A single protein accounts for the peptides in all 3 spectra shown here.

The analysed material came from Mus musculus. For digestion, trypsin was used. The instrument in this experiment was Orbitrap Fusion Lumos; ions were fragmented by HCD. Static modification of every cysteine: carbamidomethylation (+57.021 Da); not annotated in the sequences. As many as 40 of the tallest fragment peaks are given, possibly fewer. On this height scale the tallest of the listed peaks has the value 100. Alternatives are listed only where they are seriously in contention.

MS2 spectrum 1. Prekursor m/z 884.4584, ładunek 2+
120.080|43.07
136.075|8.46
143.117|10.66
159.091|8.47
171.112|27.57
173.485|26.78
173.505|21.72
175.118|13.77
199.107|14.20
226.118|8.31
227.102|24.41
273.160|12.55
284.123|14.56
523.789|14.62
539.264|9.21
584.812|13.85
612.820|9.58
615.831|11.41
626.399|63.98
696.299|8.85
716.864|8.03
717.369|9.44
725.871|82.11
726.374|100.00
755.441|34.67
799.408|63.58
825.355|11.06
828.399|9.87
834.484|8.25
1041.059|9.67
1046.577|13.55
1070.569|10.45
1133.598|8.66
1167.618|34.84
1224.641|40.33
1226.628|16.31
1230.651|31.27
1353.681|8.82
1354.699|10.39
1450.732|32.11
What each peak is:
120.080: imm(F)
143.117: a2
159.091: imm(W)
171.112: b2
175.118: y1
199.107: internal-PE-CO
227.102: internal-PE
284.123: internal-PEG
612.820: y10^2
626.399: y5
696.299: internal-PEGPWE
716.864: y12-H2O^2
717.369: y12-H2O^2 13C
725.871: y12^2
726.374: y12^2 13C
755.441: y6
799.408: y13^2
1070.569: y8
1167.618: y9
1224.641: y10
1353.681: y11
1450.732: y12
Hits: {"AVFPEGPWEEPLQLR": 0.99}

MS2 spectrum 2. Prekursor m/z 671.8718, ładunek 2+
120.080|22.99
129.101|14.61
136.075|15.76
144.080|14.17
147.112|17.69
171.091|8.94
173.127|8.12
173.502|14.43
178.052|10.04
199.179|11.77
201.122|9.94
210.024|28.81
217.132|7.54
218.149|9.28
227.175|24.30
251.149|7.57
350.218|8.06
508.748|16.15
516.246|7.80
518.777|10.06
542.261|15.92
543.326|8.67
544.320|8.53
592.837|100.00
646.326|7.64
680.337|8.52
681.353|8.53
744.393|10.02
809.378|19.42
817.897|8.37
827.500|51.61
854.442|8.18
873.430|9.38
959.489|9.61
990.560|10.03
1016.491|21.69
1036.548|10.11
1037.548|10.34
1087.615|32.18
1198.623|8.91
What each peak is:
129.101: y1-H2O
136.075: imm(Y)
147.112: y1
199.179: internal-LL-CO
201.122: y2-NH3
218.149: y2
227.175: internal-LL
516.246: b5
592.837: y11^2
827.500: y8
990.560: y9
1087.615: y10
Hits: {"TGPPYPQASLLAK": 0.99}

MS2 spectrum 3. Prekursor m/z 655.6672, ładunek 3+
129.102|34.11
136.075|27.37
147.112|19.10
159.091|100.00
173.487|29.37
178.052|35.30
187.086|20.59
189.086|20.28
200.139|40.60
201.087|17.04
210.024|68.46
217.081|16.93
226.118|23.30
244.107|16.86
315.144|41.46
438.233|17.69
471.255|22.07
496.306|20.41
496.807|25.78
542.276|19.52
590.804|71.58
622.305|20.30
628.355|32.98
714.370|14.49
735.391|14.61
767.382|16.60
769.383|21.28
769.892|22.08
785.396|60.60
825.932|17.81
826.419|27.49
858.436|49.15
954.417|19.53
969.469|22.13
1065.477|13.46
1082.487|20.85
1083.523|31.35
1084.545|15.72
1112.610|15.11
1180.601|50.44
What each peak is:
129.102: y1-H2O
136.075: imm(Y)
147.112: y1
159.091: imm(W)
226.118: internal-PQ
244.107: internal-GW
315.144: b3
438.233: y3
471.255: internal-LDKN
542.276: y9^2
590.804: y10^2
714.370: y5
767.382: b7-H2O
769.383: y13^2
769.892: y13^2 13C
785.396: b7
825.932: y14^2
858.436: y7
969.469: y8-NH3
1180.601: y10
Hits: {"AGWLDKNPPQGSYIYQK": 0.99}

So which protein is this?
Arf-GAP with Rho-GAP domain, ANK repeat and PH domain-containing protein 1 (Arap1, Q4LDD4).

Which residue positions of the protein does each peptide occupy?
TGPPYPQASLLAK (162-174), AGWLDKNPPQGSYIYQK (333-349), AVFPEGPWEEPLQLR (895-909).

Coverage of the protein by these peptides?
Of the 1452 residues in the protein, the peptides cover 45, or 3%.